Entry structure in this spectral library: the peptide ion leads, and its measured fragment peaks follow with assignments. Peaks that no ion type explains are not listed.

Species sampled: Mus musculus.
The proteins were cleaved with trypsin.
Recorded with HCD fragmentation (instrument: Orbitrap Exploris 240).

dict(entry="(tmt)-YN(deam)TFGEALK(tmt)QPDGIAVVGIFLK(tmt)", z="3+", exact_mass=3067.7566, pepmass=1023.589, ions={
    120.081: (9, "immonium F"),
    136.076: (5, "immonium Y"),
    230.170: (62, "tag ion"),
    365.238: (6, "a1"),
    376.275: (31, "y1"),
    383.193: (5, "int(PDGI)"),
    393.233: (14, "b1"),
    454.230: (5, "int(PDGIA)"),
    489.359: (17, "y2"),
    508.259: (100, "b2"),
    609.306: (8, "b3"),
    636.427: (27, "y3"),
    742.411: (20, "b9++"),
    749.511: (7, "y4"),
    806.440: (22, "b10++"),
    806.533: (26, "y5"),
    905.602: (17, "y6"),
    912.480: (26, "b12++"),
    940.993: (9, "b13++"),
    942.441: (7, "b6"),
    997.532: (14, "b14++"),
    1004.671: (10, "y7"),
    1013.475: (6, "b7"),
    1017.922: (4, "p-NH3+++"),
    1033.052: (16, "b15++"),
    1075.711: (11, "y8"),
    1082.581: (8, "b16++"),
    1126.567: (5, "b8"),
    1132.119: (4, "b17++"),
    1245.812: (18, "y10"),
    1281.257: (7, "y20++"),
    1281.758: (17, "y20++ isotope")
})
Estimated confidence: 99%

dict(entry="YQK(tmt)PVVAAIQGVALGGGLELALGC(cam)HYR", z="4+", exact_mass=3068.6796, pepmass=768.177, ions={
    110.071: (16, "immonium H"),
    136.076: (79, "immonium Y"),
    157.097: (16, "int(GV)"),
    169.133: (56, "int(PV-CO)"),
    171.113: (20, "int(VA)"),
    175.119: (21, "y1"),
    186.087: (16, "int(QG)"),
    197.128: (63, "int(PV)"),
    228.134: (42, "int(GVA)"),
    230.170: (98, "tag ion"),
    242.150: (29, "int(IQ)"),
    285.156: (41, "int(QGV)"),
    292.129: (14, "b2"),
    296.197: (35, "int(PVV)"),
    299.171: (13, "int(IQG)"),
    338.182: (23, "y2"),
    356.193: (17, "int(QGVA)"),
    367.234: (23, "int(PVVA)"),
    438.271: (21, "int(PVVAA)"),
    472.792: (17, "b6++"),
    475.241: (16, "y3"),
    486.324: (27, "int(QK(tmt))"),
    508.311: (21, "b7++"),
    543.829: (46, "b8++"),
    554.387: (17, "int(K(tmt)PV)"),
    621.393: (14, "a3"),
    635.271: (12, "y4"),
    649.387: (76, "b3"),
    653.455: (12, "int(K(tmt)PVV)"),
    692.293: (78, "y5"),
    701.848: (16, "y13++"),
    805.377: (66, "y6"),
    845.507: (17, "b5"),
    876.414: (87, "y7"),
    927.475: (13, "y18-NH3++"),
    944.576: (19, "b6"),
    989.498: (62, "y8"),
    1015.613: (23, "b7"),
    1086.651: (39, "b8"),
    1118.541: (56, "y9"),
    1199.736: (14, "b9"),
    1231.624: (14, "y10"),
    1288.646: (21, "y11"),
    1345.667: (34, "y12"),
    1402.689: (100, "y13"),
    1515.775: (27, "y14"),
    1586.811: (25, "y15")
})
Estimated confidence: 99%

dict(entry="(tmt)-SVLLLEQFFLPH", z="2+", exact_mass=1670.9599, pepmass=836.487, ions={
    110.071: (91, "immonium H"),
    120.081: (100, "immonium F"),
    156.077: (73, "y1"),
    183.149: (10, "int(LP-CO)"),
    211.144: (9, "int(LP)"),
    230.170: (55, "tag ion"),
    235.119: (74, "y2-H2O"),
    243.134: (7, "int(LE)"),
    253.129: (58, "y2"),
    317.202: (19, "b1"),
    416.270: (18, "b2"),
    529.354: (42, "b3"),
    642.438: (82, "b4"),
    755.522: (50, "b5"),
    884.566: (45, "b6"),
    984.629: (9, "a7"),
    1012.623: (43, "b7"),
    1159.692: (23, "b8"),
    1306.761: (11, "b9")
})
Estimated confidence: 99%

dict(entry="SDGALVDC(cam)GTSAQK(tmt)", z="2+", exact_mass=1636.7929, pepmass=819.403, ions={
    133.043: (4, "immonium C(cam)"),
    185.129: (6, "int(AL)"),
    203.066: (15, "b2"),
    230.170: (51, "tag ion"),
    242.077: (10, "b3-H2O"),
    242.150: (17, "int(GAL)"),
    244.092: (18, "int(DGA)"),
    260.087: (66, "b3"),
    276.065: (4, "int(DC(cam))"),
    303.130: (20, "a4"),
    313.114: (26, "b4-H2O"),
    328.186: (5, "int(LVD)"),
    331.125: (69, "b4"),
    341.217: (4, "int(GALV)"),
    357.177: (6, "int(DGAL)"),
    376.275: (54, "y1"),
    416.214: (22, "a5"),
    426.198: (16, "b5-H2O"),
    444.208: (21, "b5"),
    487.308: (7, "y2-NH3"),
    504.334: (40, "y2"),
    543.277: (4, "b6"),
    575.371: (31, "y3"),
    662.403: (48, "y4"),
    763.450: (20, "y5"),
    802.457: (7, "y6-H2O"),
    963.475: (4, "y7-NH3"),
    980.503: (47, "y7"),
    1077.519: (8, "y8-H2O"),
    1078.507: (5, "y8-NH3"),
    1095.529: (100, "y8"),
    1176.597: (4, "y9-H2O"),
    1194.600: (36, "y9"),
    1307.686: (8, "y10")
})
Estimated confidence: 99%